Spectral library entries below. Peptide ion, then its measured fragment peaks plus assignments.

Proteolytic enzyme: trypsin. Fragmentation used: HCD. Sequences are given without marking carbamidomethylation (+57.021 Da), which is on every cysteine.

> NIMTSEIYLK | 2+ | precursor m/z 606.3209
129.102 , 30 <y1-H2O>
136.076 , 12 <immonium Y>
141.103 , 8
147.113 , 7 <y1>
155.118 , 15
157.097 , 8
175.119 , 22
183.113 , 13
188.489 , 3
199.180 , 3
200.139 , 100 <a2>
200.162 , 7
217.082 , 5
217.137 , 4
219.150 , 24
228.134 , 16 <b2>
247.144 , 9
259.145 , 6
260.196 , 8 <y2>
260.231 , 3
290.145 , 5
299.382 , 4
304.166 , 26
414.725 , 4
423.262 , 12 <y3>
431.156 , 4
449.172 , 8 <int MTSE>
532.272 , 26
536.344 , 4 <y4>
562.255 , 5
647.291 , 22
752.419 , 6 <y6>
810.360 , 82
853.458 , 18 <y7>
909.423 , 24
910.443 , 6
966.516 , 4
984.496 , 32 <y8>
985.513 , 12
1056.491 , 22
Match probability: 0.99